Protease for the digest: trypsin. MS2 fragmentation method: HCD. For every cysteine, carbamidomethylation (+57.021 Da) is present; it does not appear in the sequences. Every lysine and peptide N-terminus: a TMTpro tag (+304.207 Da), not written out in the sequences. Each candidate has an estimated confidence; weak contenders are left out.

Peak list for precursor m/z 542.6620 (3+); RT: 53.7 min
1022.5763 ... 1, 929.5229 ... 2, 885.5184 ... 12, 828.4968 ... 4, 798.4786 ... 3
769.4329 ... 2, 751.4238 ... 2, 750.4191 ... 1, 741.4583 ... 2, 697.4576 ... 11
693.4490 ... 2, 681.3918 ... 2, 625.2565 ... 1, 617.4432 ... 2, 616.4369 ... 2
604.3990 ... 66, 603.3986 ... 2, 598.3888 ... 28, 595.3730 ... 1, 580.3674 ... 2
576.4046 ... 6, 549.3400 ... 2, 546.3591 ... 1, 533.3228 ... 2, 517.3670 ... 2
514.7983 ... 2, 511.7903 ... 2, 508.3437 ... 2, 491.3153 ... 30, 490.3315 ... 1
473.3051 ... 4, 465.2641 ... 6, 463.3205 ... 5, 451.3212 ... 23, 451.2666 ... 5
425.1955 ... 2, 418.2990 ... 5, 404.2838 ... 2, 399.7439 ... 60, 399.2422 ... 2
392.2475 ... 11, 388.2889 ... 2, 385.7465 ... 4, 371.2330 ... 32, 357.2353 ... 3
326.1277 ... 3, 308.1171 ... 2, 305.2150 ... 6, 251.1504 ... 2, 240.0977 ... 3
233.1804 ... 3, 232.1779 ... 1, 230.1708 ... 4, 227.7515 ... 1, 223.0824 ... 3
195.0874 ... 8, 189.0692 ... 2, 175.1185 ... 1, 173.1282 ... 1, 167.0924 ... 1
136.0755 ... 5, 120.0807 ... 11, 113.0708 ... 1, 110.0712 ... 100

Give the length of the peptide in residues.
Residue count: 9.

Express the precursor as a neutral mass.
The m/z less the proton mass (1.00728), all multiplied by 3, is 1624.964 Da.

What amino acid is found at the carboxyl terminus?
K, lysine.

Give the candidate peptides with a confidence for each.
SVLHGMVFK
Estimated confidence: firm, 99%
Could also be: -

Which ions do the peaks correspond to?
451.3212: y1
598.3888: y2
697.4576: y3
828.4968: y4
885.5184: y5
1022.5763: y6
511.7903: y6^2+
392.2475: b1
491.3153: b2
604.3990: b3
741.4583: b4
371.2330: b4^2+
798.4786: b5
399.7439: b5^2+
929.5229: b6
465.2641: b6^2+
514.7983: b7^2+
473.3051: b2-H2O
463.3205: a2
576.4046: a3
167.0924: internal HG-CO
189.0692: internal GM
195.0874: internal HG
251.1504: internal LH
326.1277: internal HGM
425.1955: internal HGMV
110.0712: Imm-H
120.0807: Imm-F
305.2150: tag ion

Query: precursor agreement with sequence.
The m/z should be 542.6613 in theory, so the error is +1.3 ppm.

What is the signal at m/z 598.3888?
Ion: y2. m/z: 598.3888. Corresponds to the last 2 residues (FK), charge 1+.